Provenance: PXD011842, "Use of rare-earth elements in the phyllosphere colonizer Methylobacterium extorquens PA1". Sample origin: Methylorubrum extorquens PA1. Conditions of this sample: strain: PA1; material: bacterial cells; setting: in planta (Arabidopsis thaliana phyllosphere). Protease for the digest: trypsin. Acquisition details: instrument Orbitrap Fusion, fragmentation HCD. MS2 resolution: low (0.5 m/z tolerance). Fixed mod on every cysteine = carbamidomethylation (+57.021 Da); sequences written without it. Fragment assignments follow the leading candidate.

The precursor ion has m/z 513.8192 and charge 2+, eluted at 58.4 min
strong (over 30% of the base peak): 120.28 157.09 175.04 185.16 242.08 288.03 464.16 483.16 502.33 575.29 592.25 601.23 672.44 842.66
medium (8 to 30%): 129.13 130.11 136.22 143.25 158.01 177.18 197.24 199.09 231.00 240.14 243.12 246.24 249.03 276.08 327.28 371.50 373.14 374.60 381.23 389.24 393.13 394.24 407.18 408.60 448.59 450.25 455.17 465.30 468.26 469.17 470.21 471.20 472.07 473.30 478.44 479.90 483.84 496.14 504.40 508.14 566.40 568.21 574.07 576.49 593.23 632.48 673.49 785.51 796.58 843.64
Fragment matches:
  175.04 y1+
  373.14 y3+
  502.33 y4+
  601.23 y5+
  672.44 y6+
  785.51 y7+
  842.66 y8+
  478.44 y9++
  185.16 b2+
  242.08 b3+
  157.09 a2+
  327.28 a4+
  673.49 y6+ 13C
  843.64 y8+ 13C
First choice: ALGIAVEVVR (almost certain, 99%)
Modifications: none
Molecular formula: C46H83N13O13
Monoisotopic mass: 1025.6233 Da
Precursor mass error: +0.5 ppm
Intensity explained: 38%
Protein match: histidine kinase (Mchl_0606, B7L1Y4)
Location: 300-309
Taxon: Methylorubrum extorquens
Precursor neutral mass: 1025.624 Da